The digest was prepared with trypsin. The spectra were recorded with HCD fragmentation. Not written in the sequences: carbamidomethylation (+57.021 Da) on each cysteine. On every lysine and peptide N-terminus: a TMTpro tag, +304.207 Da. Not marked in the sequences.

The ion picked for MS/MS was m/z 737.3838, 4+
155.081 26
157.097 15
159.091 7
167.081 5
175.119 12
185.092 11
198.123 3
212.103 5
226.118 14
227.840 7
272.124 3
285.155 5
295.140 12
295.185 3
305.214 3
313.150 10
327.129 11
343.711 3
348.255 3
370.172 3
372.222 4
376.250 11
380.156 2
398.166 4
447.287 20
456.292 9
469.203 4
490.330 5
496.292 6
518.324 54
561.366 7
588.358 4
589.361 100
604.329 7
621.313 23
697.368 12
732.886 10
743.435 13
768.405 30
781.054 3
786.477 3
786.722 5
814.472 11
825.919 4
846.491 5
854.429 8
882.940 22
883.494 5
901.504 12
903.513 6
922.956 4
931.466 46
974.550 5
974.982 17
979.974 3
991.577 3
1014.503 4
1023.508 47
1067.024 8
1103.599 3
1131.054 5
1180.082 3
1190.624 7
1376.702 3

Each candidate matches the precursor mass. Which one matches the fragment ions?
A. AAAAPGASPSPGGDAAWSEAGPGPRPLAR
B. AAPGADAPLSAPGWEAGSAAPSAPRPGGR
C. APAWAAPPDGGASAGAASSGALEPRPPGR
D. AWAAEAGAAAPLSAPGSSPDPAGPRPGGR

AAAAPGASPSPGGDAAWSEAGPGPRPLAR, listed as A.

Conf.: very strong, 99%
Ion assignments: y1 = 175.119, y4 = 456.292, y10 = 991.577, y10++ = 496.292, y12++ = 604.329, y13++ = 697.368, y14++ = 732.886, y15++ = 768.405, y16++ = 825.919, y17++ = 854.429, y18++ = 882.940, y19++ = 931.466, y19+++ = 621.313, y20++ = 974.982, y21++ = 1023.508, y22++ = 1067.024, y24++ = 1131.054, y25+++ = 786.722, b1 = 376.250, b2 = 447.287, b3 = 518.324, b4 = 589.361, b6 = 743.435, b7 = 814.472, b8 = 901.504, y8-NH3 = 846.491, y9-NH3 = 903.513, y10-NH3 = 974.550, y11-NH3 = 1103.599, y12-NH3 = 1190.624, y13-NH3 = 1376.702, y19-NH3++ = 922.956, y21-H2O++ = 1014.503, b8-H2O = 883.494, a1 = 348.255, a3 = 490.330, a4 = 561.366, a7 = 786.477, int PG = 155.081, int SP-CO = 157.097, int SP-H2O = 167.081, int SP = 185.092, int PGG = 212.103, int APG = 226.118, int SPS = 272.124, int PGAS = 313.150, int PGGD = 327.129, int PGGDA = 398.166, int PGGDAA = 469.203, immonium W = 159.091, intact tag = 305.214